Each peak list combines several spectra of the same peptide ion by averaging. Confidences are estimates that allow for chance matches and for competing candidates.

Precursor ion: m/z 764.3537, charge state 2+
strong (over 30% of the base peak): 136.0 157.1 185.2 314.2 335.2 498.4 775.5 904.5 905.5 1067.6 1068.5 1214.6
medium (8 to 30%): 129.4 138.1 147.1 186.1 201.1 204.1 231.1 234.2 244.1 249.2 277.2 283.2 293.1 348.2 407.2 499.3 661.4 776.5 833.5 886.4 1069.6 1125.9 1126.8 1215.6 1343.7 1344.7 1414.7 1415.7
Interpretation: IAEFYENYYTSK 99%
Modifications: none
Chemical formula: C72H98N14O23
Calculated monoisotopic mass: 1526.6929 Da
Explained intensity: 74%
Bond coverage: 11 of 11
Marked peaks: imm Y = 136.0; y1 = 147.1; a2 = 157.1; b2 = 185.2; y2 = 234.2; b3 = 314.2; y3 = 335.2; y4 = 498.4; y4 isotope = 499.3; y5 = 661.4; y6 = 775.5; y6 isotope = 776.5; y7-H2O = 886.4; y7 = 904.5; y7 isotope = 905.5; y8 = 1067.6; y8 isotope = 1068.5; y9 = 1214.6; y9 isotope = 1215.6; y10 = 1343.7; y11 = 1414.7; y11 isotope = 1415.7

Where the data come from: organism=Zea mays. Fragmentation was carried out by HCD. Fragments were measured at unit resolution, so match them within 0.5 m/z.